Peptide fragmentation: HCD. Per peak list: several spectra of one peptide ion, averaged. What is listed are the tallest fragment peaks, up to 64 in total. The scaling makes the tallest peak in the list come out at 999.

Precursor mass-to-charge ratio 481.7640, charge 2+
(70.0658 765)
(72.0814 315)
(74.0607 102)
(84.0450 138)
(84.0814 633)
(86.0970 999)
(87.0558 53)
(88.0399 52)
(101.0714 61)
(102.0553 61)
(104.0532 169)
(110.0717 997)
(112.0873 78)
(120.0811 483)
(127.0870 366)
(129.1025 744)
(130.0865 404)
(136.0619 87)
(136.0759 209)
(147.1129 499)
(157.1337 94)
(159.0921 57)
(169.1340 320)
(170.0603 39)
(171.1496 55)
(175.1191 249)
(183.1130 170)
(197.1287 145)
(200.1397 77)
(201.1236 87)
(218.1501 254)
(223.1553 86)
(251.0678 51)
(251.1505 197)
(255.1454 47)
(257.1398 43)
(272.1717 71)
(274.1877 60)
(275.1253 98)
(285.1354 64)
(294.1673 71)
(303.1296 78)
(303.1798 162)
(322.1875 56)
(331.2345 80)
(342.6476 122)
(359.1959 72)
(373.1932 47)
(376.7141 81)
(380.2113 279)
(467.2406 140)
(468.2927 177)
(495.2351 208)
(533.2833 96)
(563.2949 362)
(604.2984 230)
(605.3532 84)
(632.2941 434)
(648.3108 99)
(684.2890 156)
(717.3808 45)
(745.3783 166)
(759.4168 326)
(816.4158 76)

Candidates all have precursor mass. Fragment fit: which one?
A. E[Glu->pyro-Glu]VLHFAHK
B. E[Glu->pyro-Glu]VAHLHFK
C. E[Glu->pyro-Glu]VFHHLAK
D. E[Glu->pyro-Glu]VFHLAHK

C.

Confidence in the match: high
Fragment ions: 147.1129 is y1; 218.1501 is y2; 331.2345 is y3; 468.2927 is y4; 605.3532 is y5; 303.1798 is y5^2; 376.7141 is y6^2; 495.2351 is b4; 632.2941 is b5; 745.3783 is b6; 373.1932 is b6^2; 816.4158 is b7; 129.1025 is y1-H2O; 130.0865 is y1-NH3; 200.1397 is y2-H2O; 201.1236 is y2-NH3; 84.0450 is a1; 183.1130 is a2; 467.2406 is a4; 604.2984 is a5; 717.3808 is a6; 223.1553 is internal-HL-CO; 251.1505 is internal-HL; 257.1398 is internal-FH-CO; 275.1253 is internal-HH; 285.1354 is internal-FH; 322.1875 is internal-HLA; 72.0814 is immonium V; 84.0814 is immonium K-NH3; 86.0970 is immonium L/I; 110.0717 is immonium H; 120.0811 is immonium F